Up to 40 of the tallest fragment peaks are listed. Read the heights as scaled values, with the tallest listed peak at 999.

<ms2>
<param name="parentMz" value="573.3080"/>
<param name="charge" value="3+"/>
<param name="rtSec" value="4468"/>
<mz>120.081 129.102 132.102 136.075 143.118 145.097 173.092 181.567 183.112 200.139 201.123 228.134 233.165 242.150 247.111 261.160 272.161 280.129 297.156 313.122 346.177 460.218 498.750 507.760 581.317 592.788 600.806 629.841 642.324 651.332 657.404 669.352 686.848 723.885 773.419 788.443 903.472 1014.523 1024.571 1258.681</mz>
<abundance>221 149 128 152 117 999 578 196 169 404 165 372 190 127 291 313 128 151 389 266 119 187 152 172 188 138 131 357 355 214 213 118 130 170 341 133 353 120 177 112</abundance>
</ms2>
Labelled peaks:
132.102 → y1
145.097 → a2
173.092 → b2
272.161 → b3
581.317 → y10²⁺
629.841 → y11²⁺
669.352 → y6
686.848 → b13²⁺
723.885 → y13²⁺
773.419 → y14²⁺
1024.571 → y9
1258.681 → y11
Assignment: TAVTSPHIEIHEGTIL
Certainty: 99%
Elemental formula: C76H124N20O25
Cleavages seen: 8 of 15
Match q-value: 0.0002
Source protein: Brefeldin A-inhibited guanine nucleotide-exchange protein 2 (ARFGEF2, Q9Y6D5)
Position in protein: 145-160
Protein's organism: Homo sapiens
Neutral mass: 1716.902 Da
Residues the ladder does not order: T1-A2, T4-S5, I8-I10, H11-G13, T14-I15

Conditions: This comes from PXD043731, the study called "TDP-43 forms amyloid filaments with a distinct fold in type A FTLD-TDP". The analysed material came from Homo sapiens. Sarkosyl-insoluble, pronase-treated TDP-43 filaments dissolved in HFIP, reduced, alkylated, chymotrypsin-digested, STAGE-tip fractionated; nanoLC C18 (HSS T3) on Orbitrap Eclipse, DDA HCD MS2. Proteins were cut into peptides with chymotrypsin. Run on Orbitrap Eclipse, fragmented with HCD.